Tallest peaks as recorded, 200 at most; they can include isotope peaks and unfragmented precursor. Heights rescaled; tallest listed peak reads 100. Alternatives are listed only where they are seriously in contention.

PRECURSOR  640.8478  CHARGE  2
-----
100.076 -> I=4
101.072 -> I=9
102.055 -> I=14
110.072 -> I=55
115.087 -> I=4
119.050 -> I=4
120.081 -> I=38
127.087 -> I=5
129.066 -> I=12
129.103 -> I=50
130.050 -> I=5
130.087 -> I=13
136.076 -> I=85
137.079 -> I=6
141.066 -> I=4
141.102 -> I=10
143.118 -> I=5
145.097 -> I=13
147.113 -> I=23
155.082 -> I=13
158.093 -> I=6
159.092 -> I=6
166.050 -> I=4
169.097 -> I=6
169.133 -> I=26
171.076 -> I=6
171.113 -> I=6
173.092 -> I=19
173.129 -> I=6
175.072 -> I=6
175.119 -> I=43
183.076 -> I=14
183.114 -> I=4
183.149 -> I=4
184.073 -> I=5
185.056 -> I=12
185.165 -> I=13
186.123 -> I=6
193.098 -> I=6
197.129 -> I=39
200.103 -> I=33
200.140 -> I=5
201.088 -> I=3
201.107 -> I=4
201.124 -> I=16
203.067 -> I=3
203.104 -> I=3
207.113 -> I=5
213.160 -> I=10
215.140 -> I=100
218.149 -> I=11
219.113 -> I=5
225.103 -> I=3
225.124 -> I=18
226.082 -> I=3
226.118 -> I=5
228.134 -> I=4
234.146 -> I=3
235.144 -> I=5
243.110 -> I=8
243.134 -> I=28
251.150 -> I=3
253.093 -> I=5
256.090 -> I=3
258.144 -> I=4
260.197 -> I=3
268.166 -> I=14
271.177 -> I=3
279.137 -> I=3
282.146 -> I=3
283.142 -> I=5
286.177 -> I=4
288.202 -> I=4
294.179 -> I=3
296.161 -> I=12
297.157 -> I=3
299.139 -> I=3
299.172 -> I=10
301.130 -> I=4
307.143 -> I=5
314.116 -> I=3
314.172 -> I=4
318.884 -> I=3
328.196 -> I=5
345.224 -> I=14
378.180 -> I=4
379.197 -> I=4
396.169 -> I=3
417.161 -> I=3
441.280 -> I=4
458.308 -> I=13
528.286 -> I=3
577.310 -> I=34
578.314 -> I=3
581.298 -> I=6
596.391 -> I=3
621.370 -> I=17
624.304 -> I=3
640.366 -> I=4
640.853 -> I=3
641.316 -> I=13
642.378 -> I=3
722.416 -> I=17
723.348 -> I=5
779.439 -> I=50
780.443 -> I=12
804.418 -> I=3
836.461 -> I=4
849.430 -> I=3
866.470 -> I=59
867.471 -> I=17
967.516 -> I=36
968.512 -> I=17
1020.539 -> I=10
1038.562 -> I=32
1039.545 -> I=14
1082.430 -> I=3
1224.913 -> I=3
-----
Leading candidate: ELATSGTYLGLR [99%]
PTMs: none
Monoisotopic mass: 1279.6772 Da
Taxon: Neurospora crassa
Neutral mass: 1279.681 Da
Peak labels:
215.140,a2
136.076,immonium Y
866.470,y8
779.439,y7
175.119,y1
967.516,y9
1038.562,y10
243.134,b2
173.092,int. AT
225.124,b2-H2O
722.416,y6
968.512,y9 iso1
621.370,y5
867.471,y8 iso1
345.224,y3
102.055,a1
458.308,y4
145.097,int. AT-CO
155.082,int. AT-H2O
780.443,y7 iso1
296.161,b3-H2O
1020.539,y10-H2O
171.113,int. LG
137.079,immonium Y iso1
158.093,y1-NH3
328.196,y3-NH3
143.118,int. LG-CO
314.172,b3
441.280,y4-NH3
288.202,y2
286.177,a3
271.177,y2-NH3

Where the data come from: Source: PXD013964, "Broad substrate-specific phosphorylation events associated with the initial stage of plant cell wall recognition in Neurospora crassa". Organism of origin: Neurospora crassa. The sample: strain: FGSC 2489; genotype: wild type; medium: Vogel's salts, pre-grown on 2% sucrose; treatment: D-galacturonic acid + L-rhamnose; dose: 1 mM each; time: 2 minute. The peptides come from proteins digested with trypsin. The mass spectrometer was Q Exactive.